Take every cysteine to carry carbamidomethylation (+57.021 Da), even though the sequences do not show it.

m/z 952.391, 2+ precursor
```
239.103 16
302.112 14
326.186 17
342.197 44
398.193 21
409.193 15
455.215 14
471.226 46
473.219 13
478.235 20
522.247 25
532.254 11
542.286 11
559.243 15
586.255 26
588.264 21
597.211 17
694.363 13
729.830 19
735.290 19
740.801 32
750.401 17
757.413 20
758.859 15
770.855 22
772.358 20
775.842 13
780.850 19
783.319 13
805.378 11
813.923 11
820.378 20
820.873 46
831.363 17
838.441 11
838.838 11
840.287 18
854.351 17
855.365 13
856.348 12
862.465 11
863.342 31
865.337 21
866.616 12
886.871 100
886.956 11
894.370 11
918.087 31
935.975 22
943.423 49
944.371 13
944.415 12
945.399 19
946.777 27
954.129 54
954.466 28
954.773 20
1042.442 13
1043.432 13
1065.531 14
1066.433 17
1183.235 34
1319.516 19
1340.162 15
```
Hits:
* MPLEDYDWAMNEMMK | highly likely, 90%
PTMs: none; Molecular formula: C82H122N18O26S4; Share of listed intensity explained: 16%; Observed mass: 1902.767 Da; Stretches of unproven order: P2-E4, Y6-W8, M10-E12, M13-K15
Ions assigned:
409.193,y3
783.319,y6
854.351,y7
886.871,y14^2
471.226,b4
586.255,b5

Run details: Taxon: Flavobacterium sp. F52. Sample conditions: strain: DSM2064 (UW101); material: whole cells; medium: minimal A medium with xyloglucan. Protein cleavage by trypsin. Instrument = Orbitrap Fusion.